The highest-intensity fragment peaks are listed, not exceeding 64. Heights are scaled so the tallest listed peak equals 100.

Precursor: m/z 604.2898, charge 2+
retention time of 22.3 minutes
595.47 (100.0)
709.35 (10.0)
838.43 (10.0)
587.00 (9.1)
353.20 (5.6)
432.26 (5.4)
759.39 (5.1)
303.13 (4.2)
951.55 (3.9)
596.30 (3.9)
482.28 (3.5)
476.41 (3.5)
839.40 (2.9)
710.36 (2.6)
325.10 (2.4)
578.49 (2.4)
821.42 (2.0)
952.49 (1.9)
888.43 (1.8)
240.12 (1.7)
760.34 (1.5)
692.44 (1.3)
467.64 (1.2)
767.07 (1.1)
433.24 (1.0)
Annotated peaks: no assignments
Peptide matches: unknown
Precursor neutral mass: 1206.565 Da

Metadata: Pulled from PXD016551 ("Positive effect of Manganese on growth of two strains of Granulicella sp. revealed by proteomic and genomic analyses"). The sample originates from Granulicella sp. Recorded for this sample: strain: 5B5; genome: CP046444; material: cells (cytosolic protein extract); time: day 4 of growth; medium: PSYL5 medium. The protease used was trypsin. MS instrument: LTQ Orbitrap Velos | fragmentation: CID. The fragment scans are low resolution (about ±0.5 m/z).